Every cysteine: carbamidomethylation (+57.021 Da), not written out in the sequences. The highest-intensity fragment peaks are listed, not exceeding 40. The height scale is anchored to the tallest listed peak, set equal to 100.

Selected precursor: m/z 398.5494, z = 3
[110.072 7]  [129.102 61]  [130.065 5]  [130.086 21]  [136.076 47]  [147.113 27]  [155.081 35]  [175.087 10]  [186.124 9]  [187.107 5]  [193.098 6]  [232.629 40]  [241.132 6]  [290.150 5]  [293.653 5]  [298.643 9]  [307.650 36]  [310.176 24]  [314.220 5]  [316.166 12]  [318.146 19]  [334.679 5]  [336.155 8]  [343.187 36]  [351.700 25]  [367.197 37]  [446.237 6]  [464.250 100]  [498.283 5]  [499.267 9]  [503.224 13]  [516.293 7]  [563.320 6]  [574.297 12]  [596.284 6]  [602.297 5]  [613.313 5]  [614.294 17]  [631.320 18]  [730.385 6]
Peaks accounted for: y1+ +K (147.113) | y2+ +Y (310.176) | y3+ +G (367.197) | y4+ +P (464.250) | y4++ (232.629) | y5+ +V (563.320) | b2+ +KG (186.124) | b3+ +K (314.220) | b4+ +W(ox) (516.293) | b5+ +D (631.320) | b5++ (316.166) | b6+ +V (730.385) | y1-H2O+ (129.102) | y1-NH3+ (130.086) | y4-H2O+ (446.237) | b4-H2O+ (498.283) | b4-NH3+ (499.267) | b5-H2O+ (613.313) | b5-NH3+ (614.294) | b5-NH3++ (307.650) | int PG (155.081) | int PGY (318.146) | int GKW(ox)D (503.224) | Y immonium (136.076)
Proposed peptides:
1. KGKW(ox)DVPGYK | 90%
Error: +1.9 ppm; Taxon: Saccharomyces cerevisiae; Residues the ladder does not order: K1-G2

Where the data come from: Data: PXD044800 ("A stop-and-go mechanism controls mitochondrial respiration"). Taxon: Saccharomyces cerevisiae. The proteins were cleaved with trypsin. Instrument | Orbitrap Exploris 480.